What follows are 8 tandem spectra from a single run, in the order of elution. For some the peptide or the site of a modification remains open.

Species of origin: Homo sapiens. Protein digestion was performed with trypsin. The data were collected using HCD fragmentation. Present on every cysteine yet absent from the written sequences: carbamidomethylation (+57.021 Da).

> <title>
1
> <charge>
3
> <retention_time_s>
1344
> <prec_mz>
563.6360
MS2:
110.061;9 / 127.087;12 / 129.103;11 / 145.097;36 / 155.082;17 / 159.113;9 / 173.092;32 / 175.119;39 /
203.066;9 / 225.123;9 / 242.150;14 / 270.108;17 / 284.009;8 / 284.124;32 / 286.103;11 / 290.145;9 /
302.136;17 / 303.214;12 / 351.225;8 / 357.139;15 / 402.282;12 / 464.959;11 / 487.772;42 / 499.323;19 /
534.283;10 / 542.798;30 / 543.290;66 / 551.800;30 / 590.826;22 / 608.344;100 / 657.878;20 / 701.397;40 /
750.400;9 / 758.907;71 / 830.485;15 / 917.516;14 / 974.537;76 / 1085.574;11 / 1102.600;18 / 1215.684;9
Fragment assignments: 175.119 (y1 +R); 303.214 (y2 +K); 402.282 (y3 +V); 351.225 (y6^2+ +GNK); 830.485 (y7 +E); 917.516 (y8 +S); 974.537 (y9 +G); 487.772 (y9^2+); 1102.600 (y10 +Q); 551.800 (y10^2+); 1215.684 (y11 +L); 608.344 (y11^2+); 657.878 (y12^2+ +V); 701.397 (y13^2+ +S); 758.907 (y14^2+ +D); 173.092 (b2 +AT); 1085.574 (y10-NH3); 542.798 (y10-H2O^2+); 543.290 (y10-NH3^2+); 750.400 (y14-NH3^2+); 155.082 (b2-H2O); 270.108 (b3-H2O); 357.139 (b4-H2O); 145.097 (a2); 203.066 (DS internal); 242.150 (LQ internal); 284.124 (DSV-H2O internal); 302.136 (DSV internal)
Proposed peptide: ATDSVLQGSEGNKVKR [99%]
Modifications: none | Intensity explained: 85%

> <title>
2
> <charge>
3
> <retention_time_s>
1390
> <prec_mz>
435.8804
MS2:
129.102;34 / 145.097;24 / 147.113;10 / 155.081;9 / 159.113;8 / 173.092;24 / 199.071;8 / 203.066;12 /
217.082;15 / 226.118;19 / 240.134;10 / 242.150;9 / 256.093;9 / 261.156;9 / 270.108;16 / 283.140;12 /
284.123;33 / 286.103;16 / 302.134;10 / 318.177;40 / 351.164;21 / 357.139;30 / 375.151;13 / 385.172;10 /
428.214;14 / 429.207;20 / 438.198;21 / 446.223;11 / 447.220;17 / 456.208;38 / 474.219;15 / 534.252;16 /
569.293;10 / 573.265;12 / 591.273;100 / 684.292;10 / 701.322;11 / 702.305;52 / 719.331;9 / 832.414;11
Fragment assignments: 147.113 (y1 +K); 261.156 (y2 +N); 318.177 (y3 +G); 447.220 (y4 +E); 534.252 (y5 +S); 591.273 (y6 +G); 719.331 (y7 +Q); 832.414 (y8 +L); 173.092 (b2 +AT); 375.151 (b4 +DS); 474.219 (b5 +V); 129.102 (y1-H2O); 429.207 (y4-H2O); 573.265 (y6-H2O); 701.322 (y7-H2O); 702.305 (y7-NH3); 351.164 (y7-H2O^2+); 155.081 (b2-H2O); 270.108 (b3-H2O); 357.139 (b4-H2O); 456.208 (b5-H2O); 569.293 (b6-H2O); 145.097 (a2); 446.223 (a5); 199.071 (TD-H2O internal); 203.066 (DS internal); 217.082 (TD internal); 242.150 (LQ internal); 284.123 (DSV-H2O internal); 302.134 (DSV internal)
Proposed peptide: ATDSVLQGSEGNK [99%]
Modifications: none | Intensity explained: 83%

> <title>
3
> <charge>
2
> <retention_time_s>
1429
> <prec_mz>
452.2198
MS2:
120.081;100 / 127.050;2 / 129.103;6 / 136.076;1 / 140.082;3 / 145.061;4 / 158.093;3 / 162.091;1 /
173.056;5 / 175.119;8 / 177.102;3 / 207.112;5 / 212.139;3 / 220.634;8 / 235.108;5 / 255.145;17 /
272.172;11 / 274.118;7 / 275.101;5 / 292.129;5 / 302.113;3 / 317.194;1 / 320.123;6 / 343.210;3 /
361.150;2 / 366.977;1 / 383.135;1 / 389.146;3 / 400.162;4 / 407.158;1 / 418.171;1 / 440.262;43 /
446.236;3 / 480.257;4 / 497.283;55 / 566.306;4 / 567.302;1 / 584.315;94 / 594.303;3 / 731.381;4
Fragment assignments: 175.119 (y1 +R); 343.210 (y3 +PA); 440.262 (y4 +P); 220.634 (y4^2+); 497.283 (y5 +G); 584.315 (y6 +S); 731.381 (y7 +F); 173.056 (b1 +[Carbamyl]-E); 320.123 (b2 +F); 407.158 (b3 +S); 158.093 (y1-NH3); 480.257 (y5-NH3); 566.306 (y6-H2O); 302.113 (b2-H2O); 389.146 (b3-H2O); 145.061 (a1); 292.129 (a2); 207.112 (FS-CO internal); 235.108 (FS internal); 120.081 (F immonium)
Proposed peptide: [Carbamyl]-EFSGPPAR [90%]; else [Carbamyl]-EFSGPAPR [10%]
Modifications: carbamylation on the N-terminus | Intensity explained: 82%

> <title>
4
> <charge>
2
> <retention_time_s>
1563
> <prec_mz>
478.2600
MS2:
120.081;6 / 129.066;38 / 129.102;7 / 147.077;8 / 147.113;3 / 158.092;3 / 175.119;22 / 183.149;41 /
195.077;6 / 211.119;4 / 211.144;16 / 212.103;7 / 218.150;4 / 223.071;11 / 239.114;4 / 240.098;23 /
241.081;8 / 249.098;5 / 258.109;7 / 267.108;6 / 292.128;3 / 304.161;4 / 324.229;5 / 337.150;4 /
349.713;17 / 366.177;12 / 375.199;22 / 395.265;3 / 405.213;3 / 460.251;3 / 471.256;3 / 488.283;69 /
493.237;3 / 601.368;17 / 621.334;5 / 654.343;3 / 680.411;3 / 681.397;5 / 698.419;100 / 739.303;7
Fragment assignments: 175.119 (y1 +R); 304.161 (y2 +E); 375.199 (y3 +A); 488.283 (y4 +L); 601.368 (y5 +I); 698.419 (y6 +P); 349.713 (y6^2+); 258.109 (b2 +Q[Deamidated]Q); 158.092 (y1-NH3); 471.256 (y4-NH3); 680.411 (y6-H2O); 681.397 (y6-NH3); 240.098 (b2-H2O); 241.081 (b2-NH3); 337.150 (b3-H2O); 183.149 (PI-CO internal); 211.144 (PI internal); 324.229 (PIL internal); 395.265 (PILA internal)
Proposed peptide: Q[Deamidated]QPILAER [50%]; else QQ[Deamidated]PILAER [35%]

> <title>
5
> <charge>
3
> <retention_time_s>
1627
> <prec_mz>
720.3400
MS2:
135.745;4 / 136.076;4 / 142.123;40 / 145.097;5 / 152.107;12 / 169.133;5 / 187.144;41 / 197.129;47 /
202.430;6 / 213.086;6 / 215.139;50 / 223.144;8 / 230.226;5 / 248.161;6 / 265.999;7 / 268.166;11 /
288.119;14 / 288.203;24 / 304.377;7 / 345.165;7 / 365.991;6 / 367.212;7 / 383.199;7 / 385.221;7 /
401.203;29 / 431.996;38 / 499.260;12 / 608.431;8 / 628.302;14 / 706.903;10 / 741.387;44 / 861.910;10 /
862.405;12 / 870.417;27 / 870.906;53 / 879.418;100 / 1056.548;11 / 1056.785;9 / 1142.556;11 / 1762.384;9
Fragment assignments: 248.161 (y2 +TK); 385.221 (y3 +H); 499.260 (y4 +N); 628.302 (y5 +E); 741.387 (y6 +L); 879.418 (y17^2+); 215.139 (b2 +LT); 401.203 (b4 +AD); 367.212 (y3-H2O); 870.417 (y17-H2O^2+); 870.906 (y17-NH3^2+); 197.129 (b2-H2O); 268.166 (b3-H2O); 383.199 (b4-H2O); 187.144 (a2); 213.086 (DP internal); 288.119 (TAD internal)
Proposed peptide: LTADPGGSSETSSQVLENHTK with an M+1 precursor [65%]; else LTADPGGSSETSSQ[Deamidated]VLENHTK [25%]

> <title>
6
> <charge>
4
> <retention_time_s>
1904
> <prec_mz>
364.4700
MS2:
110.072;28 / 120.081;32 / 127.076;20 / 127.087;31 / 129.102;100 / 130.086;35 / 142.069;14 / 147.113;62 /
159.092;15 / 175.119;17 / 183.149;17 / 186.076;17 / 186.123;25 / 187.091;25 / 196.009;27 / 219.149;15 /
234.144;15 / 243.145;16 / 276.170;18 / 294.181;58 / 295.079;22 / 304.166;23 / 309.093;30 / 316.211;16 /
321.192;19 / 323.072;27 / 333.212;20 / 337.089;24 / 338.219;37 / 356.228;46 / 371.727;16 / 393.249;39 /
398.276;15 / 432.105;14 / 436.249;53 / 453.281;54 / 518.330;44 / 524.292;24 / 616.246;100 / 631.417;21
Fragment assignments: 147.113 (y1 +K); 234.144 (y2 +S); 333.212 (y3 +V); 518.330 (y5 +GK); 631.417 (y6 +L); 316.211 (y6^2+); 243.145 (b2 +NK); 356.228 (b3 +L); 453.281 (b4 +P); 129.102 (y1-H2O); 130.086 (y1-NH3); 371.727 (y7-H2O^2+); 338.219 (b3-H2O); 398.276 (LGKV internal)
Proposed peptide: NKLPIEELGKVSK [99%]
Modifications: none | Intensity explained: 40%

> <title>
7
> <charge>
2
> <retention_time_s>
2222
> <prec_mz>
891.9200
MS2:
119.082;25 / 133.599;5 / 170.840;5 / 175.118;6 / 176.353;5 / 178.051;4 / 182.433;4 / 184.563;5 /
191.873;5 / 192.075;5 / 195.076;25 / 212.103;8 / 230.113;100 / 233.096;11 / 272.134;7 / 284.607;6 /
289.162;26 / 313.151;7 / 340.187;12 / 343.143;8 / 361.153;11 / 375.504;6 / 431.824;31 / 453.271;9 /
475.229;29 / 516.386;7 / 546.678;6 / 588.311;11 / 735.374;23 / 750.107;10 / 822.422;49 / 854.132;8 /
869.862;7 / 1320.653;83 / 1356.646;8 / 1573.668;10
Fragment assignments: 175.118 (y1 +R); 289.162 (y2 +N); 475.229 (y4 +GE); 588.311 (y5 +L); 735.374 (y6 +F); 822.422 (y7 +S); 1320.653 (y12); 230.113 (b2 +TQ); 361.153 (b3 +M); 272.134 (y2-NH3); 212.103 (b2-H2O); 343.143 (b3-H2O); 233.096 (MT internal); 313.151 (PTN internal)
Proposed peptide: TQMTPTNSVSFLGENR with an M+1 precursor [55%]; else TQMTPTN[Deamidated]SVSFLGENR [30%]

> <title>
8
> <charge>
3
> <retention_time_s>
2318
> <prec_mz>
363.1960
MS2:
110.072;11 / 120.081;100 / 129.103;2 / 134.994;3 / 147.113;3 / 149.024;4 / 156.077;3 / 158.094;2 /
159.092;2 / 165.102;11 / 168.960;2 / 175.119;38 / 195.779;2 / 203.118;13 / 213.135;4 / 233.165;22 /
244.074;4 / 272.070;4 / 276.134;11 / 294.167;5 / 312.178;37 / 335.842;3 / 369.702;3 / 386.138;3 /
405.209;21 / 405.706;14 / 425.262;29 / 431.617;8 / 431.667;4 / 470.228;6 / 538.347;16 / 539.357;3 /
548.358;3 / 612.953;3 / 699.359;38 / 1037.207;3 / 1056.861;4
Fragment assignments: 175.119 (y1 +R); 312.178 (y2 +H); 425.262 (y3 +I); 213.135 (y3^2+); 538.347 (y4 +L); 158.094 (y1-NH3); 294.167 (y2-H2O); 110.072 (H immonium); 120.081 (F immonium)
Proposed peptide: FCELLIHR [50%]; else LFQ[Deamidated]CLLHR [15%]